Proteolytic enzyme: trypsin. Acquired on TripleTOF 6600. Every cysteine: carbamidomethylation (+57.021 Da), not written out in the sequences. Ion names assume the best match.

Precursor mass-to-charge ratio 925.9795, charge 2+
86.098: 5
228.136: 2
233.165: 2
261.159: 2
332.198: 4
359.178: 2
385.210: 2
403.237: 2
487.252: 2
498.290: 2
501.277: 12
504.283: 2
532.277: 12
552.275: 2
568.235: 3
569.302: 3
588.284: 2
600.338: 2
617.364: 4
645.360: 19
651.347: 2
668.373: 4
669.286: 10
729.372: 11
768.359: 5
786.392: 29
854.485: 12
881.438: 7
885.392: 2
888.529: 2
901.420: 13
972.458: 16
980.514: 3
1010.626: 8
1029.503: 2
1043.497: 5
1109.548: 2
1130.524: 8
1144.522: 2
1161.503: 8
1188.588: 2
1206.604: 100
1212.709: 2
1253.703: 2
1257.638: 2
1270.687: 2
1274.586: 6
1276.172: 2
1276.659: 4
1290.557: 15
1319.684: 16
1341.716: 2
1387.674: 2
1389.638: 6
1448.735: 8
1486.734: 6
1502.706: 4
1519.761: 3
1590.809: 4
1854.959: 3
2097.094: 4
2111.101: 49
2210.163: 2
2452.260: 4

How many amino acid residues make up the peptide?
17 residues in total.

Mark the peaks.
y5 at 568.235 | y6 at 669.286 | y7 at 768.359 | y8 at 881.438 | y9 at 980.514 | y10 at 1109.548 | y11 at 1206.604 | y12 at 1319.684 | y13 at 1448.735 | y14 at 1519.761 | y15 at 1590.809 | b2 at 261.159 | b3 at 332.198 | b4 at 403.237 | b5 at 532.277 | b6 at 645.360 | y11-H2O at 1188.588 | y12-H2O^2 at 651.347 | a2 at 233.165 | a5 at 504.283 | a6 at 617.364 | internal AAEL at 385.210 | imm(L/I) at 86.098

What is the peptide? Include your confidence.
LFAAELPEVLVTSSCSK 0.99
Probable second peptide in the scan: VQVNQVPGGMISNLANQLKEQGALNR, charge 3, m/z 926.83; its peaks: b2 at 228.136 | b5 at 569.302 | b6 at 668.373 | y11 at 1270.687 | y12 at 1341.716 | y20 at 2111.101 | y21 at 2210.163 | y23 at 2452.260